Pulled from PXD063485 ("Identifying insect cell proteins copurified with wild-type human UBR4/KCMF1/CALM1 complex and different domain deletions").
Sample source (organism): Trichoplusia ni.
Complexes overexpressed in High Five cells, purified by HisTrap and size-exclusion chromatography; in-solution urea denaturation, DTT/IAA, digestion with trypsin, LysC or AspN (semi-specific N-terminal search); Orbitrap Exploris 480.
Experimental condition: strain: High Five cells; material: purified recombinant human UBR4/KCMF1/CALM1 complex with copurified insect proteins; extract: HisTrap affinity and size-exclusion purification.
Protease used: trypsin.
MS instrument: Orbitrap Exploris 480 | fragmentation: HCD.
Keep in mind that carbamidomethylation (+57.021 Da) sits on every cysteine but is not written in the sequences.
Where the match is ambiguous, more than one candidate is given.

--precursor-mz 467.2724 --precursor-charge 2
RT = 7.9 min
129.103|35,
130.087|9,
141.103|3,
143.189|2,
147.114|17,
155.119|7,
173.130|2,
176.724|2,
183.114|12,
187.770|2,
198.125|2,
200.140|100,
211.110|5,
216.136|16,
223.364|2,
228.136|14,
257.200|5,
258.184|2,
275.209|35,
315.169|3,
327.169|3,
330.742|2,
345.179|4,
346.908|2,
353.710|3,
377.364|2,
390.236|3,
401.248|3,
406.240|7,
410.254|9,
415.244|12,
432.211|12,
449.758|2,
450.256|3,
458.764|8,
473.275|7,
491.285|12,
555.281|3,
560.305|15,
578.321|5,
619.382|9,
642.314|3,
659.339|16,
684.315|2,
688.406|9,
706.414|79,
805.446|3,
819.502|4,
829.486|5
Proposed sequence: NISKTDKK 99%
Calculated monoisotopic mass: 932.5291 Da
Precursor error: +1.2 ppm
Explained intensity: 81%
Bonds covered: 7 of 7
Source protein: Histone H2B (LOC113507804, A0A7E5X2B8)
Location: 19-26
Species: Trichoplusia ni
Precursor neutral mass: 932.530 Da
Order not fixed by the main ion series: none
Ions assigned:
129.103|35 = y1-H2O,
130.087|9 = y1-NH3,
141.103|3 = ?,
143.189|2 = ?,
147.114|17 = y1,
155.119|7 = ?,
173.130|2 = ?,
176.724|2 = ?,
183.114|12 = ?,
187.770|2 = ?,
198.125|2 = int. SK-H2O,
200.140|100 = a2,
211.110|5 = b2-NH3,
216.136|16 = int. SK,
223.364|2 = ?,
228.136|14 = b2,
257.200|5 = y2-H2O,
258.184|2 = y2-NH3,
275.209|35 = y2,
315.169|3 = b3,
327.169|3 = int. KTD-H2O,
330.742|2 = ?,
345.179|4 = int. KTD,
346.908|2 = ?,
353.710|3 = y6++,
377.364|2 = ?,
390.236|3 = y3,
401.248|3 = y7-H2O++,
406.240|7 = ?,
410.254|9 = y7++,
415.244|12 = ?,
432.211|12 = int. SKTD,
449.758|2 = ?,
450.256|3 = ?,
458.764|8 = p-NH3++,
473.275|7 = y4-H2O,
491.285|12 = y4,
555.281|3 = ?,
560.305|15 = ?,
578.321|5 = ?,
619.382|9 = y5,
642.314|3 = b6-NH3,
659.339|16 = b6,
684.315|2 = ?,
688.406|9 = y6-H2O,
706.414|79 = y6,
805.446|3 = ?,
819.502|4 = y7,
829.486|5 = ?